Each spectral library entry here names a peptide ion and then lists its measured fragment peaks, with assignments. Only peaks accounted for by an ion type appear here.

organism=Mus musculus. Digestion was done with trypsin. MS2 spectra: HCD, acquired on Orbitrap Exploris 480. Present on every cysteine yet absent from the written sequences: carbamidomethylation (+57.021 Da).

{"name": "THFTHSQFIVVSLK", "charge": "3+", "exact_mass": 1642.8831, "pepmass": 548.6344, "mz_values": [110.071, 120.081, 129.102, 130.086, 147.113, 215.139, 239.113, 260.197, 347.229, 386.184, 411.187, 420.192, 446.296, 493.726, 545.362, 550.270, 579.340, 658.453, 805.510, 986.450], "intensity_values": [74, 74, 88, 59, 100, 8, 32, 37, 19, 12, 11, 20, 12, 22, 17, 15, 12, 8, 11, 10], "assignment": ["immonium H", "immonium F", "y1-H2O", "y1-NH3", "y1", "y4-NH3++", "b2", "y2", "y3", "b3", "b7-H2O++", "b7++", "y4", "b8++", "y5", "b9++", "y10++", "y6", "y7", "b8"]}
Chance of being right: 99%

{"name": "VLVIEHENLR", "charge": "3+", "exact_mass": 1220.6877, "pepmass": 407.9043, "mz_values": [110.071, 112.087, 158.092, 175.119, 185.165, 213.160, 288.202, 304.162, 334.677, 455.739, 505.277, 531.288, 668.341, 797.388, 910.473], "intensity_values": [63, 28, 18, 100, 92, 33, 16, 27, 25, 18, 18, 27, 63, 56, 23], "assignment": ["immonium H", "immonium R-NH3", "y1-NH3", "y1", "a2", "b2", "y2", "y7+++", "y5++", "y7++", "y8++", "y4", "y5", "y6", "y7"]}
Chance of being right: 99%

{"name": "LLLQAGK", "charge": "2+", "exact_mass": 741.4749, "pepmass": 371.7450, "mz_values": [129.102, 130.086, 147.113, 186.124, 199.180, 204.133, 227.175, 275.171, 386.206, 403.237, 516.316, 629.401], "intensity_values": [100, 42, 70, 2, 16, 5, 3, 10, 6, 3, 13, 6], "assignment": ["y1-H2O", "y1-NH3", "y1", "y2-H2O", "a2", "y2", "b2", "y3", "y4-NH3", "y4", "y5", "y6"]}
Chance of being right: 98%